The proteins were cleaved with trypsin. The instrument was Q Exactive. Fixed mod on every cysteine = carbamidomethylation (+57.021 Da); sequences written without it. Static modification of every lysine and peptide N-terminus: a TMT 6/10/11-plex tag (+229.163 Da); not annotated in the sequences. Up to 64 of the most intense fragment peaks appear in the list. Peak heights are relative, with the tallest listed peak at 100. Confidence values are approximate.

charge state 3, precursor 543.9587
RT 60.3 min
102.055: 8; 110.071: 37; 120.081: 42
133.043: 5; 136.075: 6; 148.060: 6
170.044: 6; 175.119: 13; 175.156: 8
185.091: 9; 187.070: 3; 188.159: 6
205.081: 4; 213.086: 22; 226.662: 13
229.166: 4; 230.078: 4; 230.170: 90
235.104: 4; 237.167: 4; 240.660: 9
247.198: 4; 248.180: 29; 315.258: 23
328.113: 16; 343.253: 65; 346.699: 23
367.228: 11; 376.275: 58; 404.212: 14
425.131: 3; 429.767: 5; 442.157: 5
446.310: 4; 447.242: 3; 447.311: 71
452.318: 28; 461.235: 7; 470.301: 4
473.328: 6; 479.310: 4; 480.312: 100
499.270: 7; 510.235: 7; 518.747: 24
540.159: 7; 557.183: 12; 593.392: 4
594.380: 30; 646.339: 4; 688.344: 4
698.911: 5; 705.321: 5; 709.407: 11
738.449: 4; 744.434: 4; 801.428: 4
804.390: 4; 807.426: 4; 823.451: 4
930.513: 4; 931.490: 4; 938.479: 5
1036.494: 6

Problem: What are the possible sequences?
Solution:
1. LHPDDNDFAK (99%)

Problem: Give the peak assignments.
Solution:
immonium H	110.071
immonium F	120.081
internal-PD-CO	185.091
internal-PD	213.086
internal-DN	230.078
intact tag	230.170
b2 2+	240.660
a1	315.258
internal-PDD	328.113
b1	343.253
b4 2+	346.699
y1	376.275
b5 2+	404.212
internal-PDDN	442.157
y2	447.311
a2	452.318
b6 2+	461.235
b2	480.312
b7-NH3 2+	510.235
b7 2+	518.747
internal-PDDND	557.183
y3	594.380
y4	709.407
y5	823.451
y6	938.479
b7	1036.494

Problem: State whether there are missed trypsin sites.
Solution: The peptide contains none.